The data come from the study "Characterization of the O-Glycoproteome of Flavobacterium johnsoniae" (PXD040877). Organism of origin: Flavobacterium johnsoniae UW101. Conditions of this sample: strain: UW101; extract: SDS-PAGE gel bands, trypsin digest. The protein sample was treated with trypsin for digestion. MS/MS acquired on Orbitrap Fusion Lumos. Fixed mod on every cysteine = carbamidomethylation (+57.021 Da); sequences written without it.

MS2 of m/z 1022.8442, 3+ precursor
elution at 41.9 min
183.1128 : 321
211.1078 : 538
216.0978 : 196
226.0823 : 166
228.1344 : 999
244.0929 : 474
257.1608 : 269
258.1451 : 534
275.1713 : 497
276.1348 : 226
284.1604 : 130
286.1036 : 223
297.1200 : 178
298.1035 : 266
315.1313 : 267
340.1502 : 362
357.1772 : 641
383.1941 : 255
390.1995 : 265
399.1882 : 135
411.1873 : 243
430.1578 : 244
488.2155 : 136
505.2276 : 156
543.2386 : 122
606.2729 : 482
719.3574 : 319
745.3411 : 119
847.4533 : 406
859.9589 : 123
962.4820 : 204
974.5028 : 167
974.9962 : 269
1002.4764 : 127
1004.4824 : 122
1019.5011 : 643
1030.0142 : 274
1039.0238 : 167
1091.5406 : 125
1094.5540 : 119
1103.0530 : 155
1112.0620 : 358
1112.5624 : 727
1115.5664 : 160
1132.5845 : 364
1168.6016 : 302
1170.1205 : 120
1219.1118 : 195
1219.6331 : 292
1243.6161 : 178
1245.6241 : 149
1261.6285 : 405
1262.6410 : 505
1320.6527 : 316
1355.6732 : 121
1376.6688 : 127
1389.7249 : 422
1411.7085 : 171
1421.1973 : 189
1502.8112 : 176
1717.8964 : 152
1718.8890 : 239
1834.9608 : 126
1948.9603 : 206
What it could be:
* LNEADSTIFQTESQLKELGDKLTDDQK (confidence 99%)
Mods: none | Molecular formula: C130H212N34O51 | Theoretical neutral mass: 3065.5041 Da | Explained intensity: 77% | Source protein: Chaperone protein DnaK (dnaK, A5FGL1) | Location: 530-556 | Organism: Flavobacterium johnsoniae | Order not shown by the fragments: L1-N2, A4-D5, S6-T7, F9-Q10, T11-E12, S13-Q14, Q26-K27
Peak labels: [(228.1344, "b(2)"), (1112.5624, "y(19)²⁺ M+1"), (1019.5011, "y(9)"), (357.1772, "b(3)"), (211.1078, "b(2)-NH3"), (258.1451, "y(2)-NH3"), (1262.6410, "y(22)²⁺"), (275.1713, "y(2)"), (606.2729, "y(5)"), (244.0929, "internal-NE"), (1389.7249, "y(12)"), (847.4533, "y(7)"), (1261.6285, "y(11)"), (1132.5845, "y(10)"), (340.1502, "b(3)-NH3"), (1112.0620, "y(19)²⁺"), (719.3574, "y(6)"), (1168.6016, "y(20)²⁺"), (1030.0142, "y(18)-NH3²⁺"), (974.9962, "y(17)²⁺ M+1"), (257.1608, "y(2)-H2O"), (315.1313, "internal-NEA"), (390.1995, "y(3)"), (430.1578, "internal-NEAD"), (411.1873, "b(4)-NH3"), (1718.8890, "y(15) M+1"), (276.1348, "internal-FQ"), (962.4820, "y(8)"), (216.0978, "internal-SQ"), (1243.6161, "y(11)-H2O"), (297.1200, "internal-NEA-H2O"), (1502.8112, "y(13)"), (974.5028, "y(17)²⁺"), (226.0823, "internal-NE-H2O"), (1115.5664, "y(10)-NH3"), (505.2276, "y(4)"), (1103.0530, "y(19)-H2O²⁺"), (1717.8964, "y(15)"), (1002.4764, "y(9)-NH3"), (543.2386, "b(5)"), (1355.6732, "y(24)²⁺")]